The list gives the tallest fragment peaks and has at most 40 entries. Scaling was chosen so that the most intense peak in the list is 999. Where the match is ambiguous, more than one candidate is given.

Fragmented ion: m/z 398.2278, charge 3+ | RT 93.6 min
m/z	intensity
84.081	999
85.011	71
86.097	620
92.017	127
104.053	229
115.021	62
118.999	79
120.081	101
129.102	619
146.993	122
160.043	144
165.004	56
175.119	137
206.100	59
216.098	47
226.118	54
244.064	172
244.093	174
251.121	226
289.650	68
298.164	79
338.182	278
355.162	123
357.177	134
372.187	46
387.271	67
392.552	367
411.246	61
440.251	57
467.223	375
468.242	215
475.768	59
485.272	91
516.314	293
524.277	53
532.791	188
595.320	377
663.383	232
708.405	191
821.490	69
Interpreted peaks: imm(K-17) = 84.081, imm(L/I) = 86.097, y1 = 175.119, int. NE-28 = 216.098, b2-17 = 226.118, int. NE = 244.093, y4-17(2+) = 289.650, y4(2+) = 298.164, y2 = 338.182, b3-17 = 355.162, int. NEI = 357.177, b3 = 372.187, parent-17(3+) = 392.552, y6(2+) = 411.246, y3 = 467.223, b4-17 = 468.242, y7(2+) = 475.768, b4 = 485.272, y8-17(2+) = 524.277, y8(2+) = 532.791, y4 = 595.320, y5 = 708.405, y6 = 821.490
Matches:
1. KNEIIKEYR - 0.99
Chemical formula: C53H89N15O16
Mass error: +0.3 ppm
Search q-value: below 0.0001
Protein: Small ribosomal subunit protein uS15 (rpsO, Q99UJ9)
Observed mass: 1191.662 Da

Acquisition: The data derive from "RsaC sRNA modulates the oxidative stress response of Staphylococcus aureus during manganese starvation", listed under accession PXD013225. The sample originates from Staphylococcus aureus. Sample details: material: cytoplasmic proteins; method: label-free nanoLC-MS/MS. Digestion was done with trypsin.